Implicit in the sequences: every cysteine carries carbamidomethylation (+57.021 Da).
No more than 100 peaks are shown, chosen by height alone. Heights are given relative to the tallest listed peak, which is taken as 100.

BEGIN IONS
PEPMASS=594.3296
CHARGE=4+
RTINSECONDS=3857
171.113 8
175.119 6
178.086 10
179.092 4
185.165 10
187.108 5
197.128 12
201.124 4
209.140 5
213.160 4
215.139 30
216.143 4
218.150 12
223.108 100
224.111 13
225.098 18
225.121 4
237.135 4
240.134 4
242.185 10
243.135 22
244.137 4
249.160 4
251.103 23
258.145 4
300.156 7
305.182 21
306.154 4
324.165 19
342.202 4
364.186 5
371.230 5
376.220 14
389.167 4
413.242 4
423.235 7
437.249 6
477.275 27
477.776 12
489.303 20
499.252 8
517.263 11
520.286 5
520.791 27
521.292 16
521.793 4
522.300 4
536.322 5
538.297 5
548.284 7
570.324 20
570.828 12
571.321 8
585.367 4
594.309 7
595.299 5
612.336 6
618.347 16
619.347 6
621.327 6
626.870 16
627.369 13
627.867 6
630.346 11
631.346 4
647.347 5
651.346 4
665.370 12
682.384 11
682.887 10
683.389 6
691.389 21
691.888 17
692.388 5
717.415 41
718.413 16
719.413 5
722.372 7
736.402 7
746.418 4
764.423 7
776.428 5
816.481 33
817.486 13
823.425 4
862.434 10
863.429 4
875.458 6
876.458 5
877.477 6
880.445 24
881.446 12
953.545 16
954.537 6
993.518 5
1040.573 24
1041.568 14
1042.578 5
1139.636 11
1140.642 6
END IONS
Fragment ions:
218.150	y2
305.182	y3
376.220	y4
489.303	y5
618.347	y6
717.415	y7
816.481	y8
953.545	y9
477.275	y9 2+
1040.573	y10
520.791	y10 2+
1139.636	y11
570.324	y11 2+
626.870	y12 2+
691.389	y13 2+
877.477	y17 2+
251.103	b2
364.186	b3
621.327	b5
722.372	b6
823.425	b7
880.445	b8
993.518	b9
201.124	y2-NH3
682.384	y13-H2O 2+
862.434	b8-H2O
223.108	a2
171.113	internal GI
185.165	internal IV-CO
187.108	internal VS
209.140	internal HV-CO
213.160	internal IV
215.139	internal IE-CO
225.098	internal SH
225.121	internal IE-H2O
237.135	internal HV
240.134	internal KE-H2O
242.185	internal LK
243.135	internal IE
258.145	internal KE
300.156	internal GIE
306.154	internal VSH-H2O
324.165	internal VSH
342.202	internal EIV
371.230	internal LKE
389.167	internal ETTG
413.242	internal GIEI
423.235	internal VSHV
437.249	internal IVSH
216.143	internal IE-CO M+1
224.111	a2 M+1
244.137	internal IE M+1
477.776	y9 2+ M+1
521.292	y10 2+ M+1
521.793	y10 2+ M+2
570.828	y11 2+ M+1
619.347	y6 M+1
627.369	y12 2+ M+1
627.867	y12 2+ M+2
682.887	y13-H2O 2+ M+1
683.389	y13-H2O 2+ M+2
691.888	y13 2+ M+1
692.388	y13 2+ M+2
718.413	y7 M+1
719.413	y7 M+2
817.486	y8 M+1
863.429	b8-H2O M+1
881.446	b8 M+1
1041.568	y10 M+1
1042.578	y10 M+2
1140.642	y11 M+1
Matches:
1. SYLKETTGIEIVSHVVELASAK (confidence 0.99)
Modifications: none
Molecular formula: C106H176N26O35
Monoisotopic mass: 2373.2791 Da
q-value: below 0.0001
Measured neutral mass: 2373.289 Da

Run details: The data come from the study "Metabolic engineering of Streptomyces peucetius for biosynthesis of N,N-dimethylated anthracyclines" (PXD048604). Sample origin: Streptomyces peucetius subsp. caesius. Proteins were cut into peptides with trypsin. The instrument in this experiment was Q Exactive HF; ions were fragmented by HCD.